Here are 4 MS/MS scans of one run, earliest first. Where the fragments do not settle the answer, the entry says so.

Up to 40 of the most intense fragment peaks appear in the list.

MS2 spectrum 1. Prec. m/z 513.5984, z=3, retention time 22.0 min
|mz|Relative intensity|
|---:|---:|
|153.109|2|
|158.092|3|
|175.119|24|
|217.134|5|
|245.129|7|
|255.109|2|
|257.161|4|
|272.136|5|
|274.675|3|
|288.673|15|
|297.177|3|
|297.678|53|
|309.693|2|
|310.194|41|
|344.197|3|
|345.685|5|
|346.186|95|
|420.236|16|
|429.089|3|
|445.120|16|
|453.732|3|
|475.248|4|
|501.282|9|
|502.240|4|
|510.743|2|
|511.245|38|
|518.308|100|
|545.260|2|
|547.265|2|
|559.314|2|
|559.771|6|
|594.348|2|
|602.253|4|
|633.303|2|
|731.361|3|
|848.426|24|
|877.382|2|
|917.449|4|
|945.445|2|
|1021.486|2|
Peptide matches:
1. [+304.2054]-DRN[+0.9840]GASDPFVR (0.99)
Molecular formula: C58[13C]7H103N20[15N]O22; Observed mass: 1537.773 Da
Identified fragments: 518.308 [y4], 346.186 [b3 2+], 511.245 [b7 2+], 175.119 [y1], 848.426 [y8], 420.236 [b1], 288.673 [b2 2+], 501.282 [y4-NH3], 245.129 [PF internal], 559.771 [b8 2+], 272.136 [RN[+0.9840] internal], 217.134 [PF-CO internal], 502.240 [b7-H2O 2+], 257.161 [y2-NH3], 453.732 [b6 2+], 344.197 [PFV internal], 158.092 [y1-NH3], 731.361 [b4-NH3], 1021.486 [b7], 945.445 [y9-H2O], 559.314 [b2-NH3], 633.303 [b9 2+]

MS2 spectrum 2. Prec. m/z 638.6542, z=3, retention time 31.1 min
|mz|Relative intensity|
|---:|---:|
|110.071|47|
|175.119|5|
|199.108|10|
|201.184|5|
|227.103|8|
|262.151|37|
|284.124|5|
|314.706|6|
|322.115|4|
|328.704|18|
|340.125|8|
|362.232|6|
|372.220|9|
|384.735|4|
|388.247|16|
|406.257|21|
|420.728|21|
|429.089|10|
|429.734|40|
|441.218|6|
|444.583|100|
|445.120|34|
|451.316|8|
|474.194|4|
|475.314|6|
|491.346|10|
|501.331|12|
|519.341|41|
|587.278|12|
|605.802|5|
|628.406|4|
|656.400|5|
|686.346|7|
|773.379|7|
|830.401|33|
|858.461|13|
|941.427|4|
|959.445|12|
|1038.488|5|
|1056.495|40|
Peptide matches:
1. [+304.2054]-TLHSDPEGSVID[-18.0106]DSR (0.45)
2. [+304.2054]-TLHSDPEGSVIDD[-18.0106]SR (0.45)
Observed mass: 1912.941 Da
Identified fragments, assuming the first: 110.071 [imm. H], 519.341 [b2], 429.734 [b5 2+], 1056.495 [y10], 262.151 [y2], 830.401 [y8], 406.257 [b1], 420.728 [b5-H2O 2+], 328.704 [b3 2+], 858.461 [b5], 959.445 [y9], 501.331 [b2-H2O], 587.278 [y5], 199.108 [PE-CO internal], 491.346 [a2], 372.220 [b4 2+], 227.103 [PE internal], 340.125 [HSD internal], 686.346 [y6], 773.379 [y7], 605.802 [b9-H2O 2+], 656.400 [b3], 284.124 [PEG internal], 175.119 [y1], 1038.488 [y10-H2O], 628.406 [a3], 474.194 [y4], 322.115 [HSD-H2O internal], 941.427 [y9-H2O]

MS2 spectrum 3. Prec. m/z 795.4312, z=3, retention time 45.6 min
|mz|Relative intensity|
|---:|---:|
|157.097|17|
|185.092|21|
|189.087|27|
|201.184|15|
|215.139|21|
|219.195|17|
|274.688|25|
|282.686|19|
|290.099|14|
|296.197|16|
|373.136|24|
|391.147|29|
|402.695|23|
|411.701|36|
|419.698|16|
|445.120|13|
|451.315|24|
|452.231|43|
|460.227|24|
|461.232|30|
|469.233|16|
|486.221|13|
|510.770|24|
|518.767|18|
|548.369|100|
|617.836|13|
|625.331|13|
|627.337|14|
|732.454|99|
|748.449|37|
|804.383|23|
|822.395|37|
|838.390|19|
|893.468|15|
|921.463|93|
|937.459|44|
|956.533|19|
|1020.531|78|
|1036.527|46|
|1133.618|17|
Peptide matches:
1. [+304.2054]-M[+15.9949]GPDTVVITSSDLP[+15.9949]SPK[+304.2054] (0.65)
Observed mass: 2383.272 Da
Identified fragments: 548.369 [y2], 921.463 [b6], 1020.531 [b7], 748.449 [y4], 822.395 [b5], 391.147 [TSSD internal], 189.087 [TS internal], 274.688 [y2 2+], 451.315 [y1], 804.383 [b5-H2O], 215.139 [IT internal], 185.092 [SP internal], 956.533 [b7-CH4SO], 157.097 [SP-CO internal], 1133.618 [b8], 893.468 [a6], 290.099 [SSD internal]

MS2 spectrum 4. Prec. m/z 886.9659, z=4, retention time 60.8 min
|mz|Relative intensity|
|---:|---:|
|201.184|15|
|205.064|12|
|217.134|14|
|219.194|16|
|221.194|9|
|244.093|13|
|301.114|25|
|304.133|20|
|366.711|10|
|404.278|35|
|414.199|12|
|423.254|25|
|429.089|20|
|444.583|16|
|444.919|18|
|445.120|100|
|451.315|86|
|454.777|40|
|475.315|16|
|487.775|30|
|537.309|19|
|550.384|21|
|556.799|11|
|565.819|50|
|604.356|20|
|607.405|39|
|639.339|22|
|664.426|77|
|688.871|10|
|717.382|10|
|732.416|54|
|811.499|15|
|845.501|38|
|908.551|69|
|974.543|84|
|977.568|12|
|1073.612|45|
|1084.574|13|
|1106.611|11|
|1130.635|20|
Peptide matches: no confident match
Observed mass: 3543.834 Da

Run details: Source organism: Rattus rattus. Digestion protease: trypsin. Fragmentation by HCD; spectra measured on LTQ Orbitrap Velos.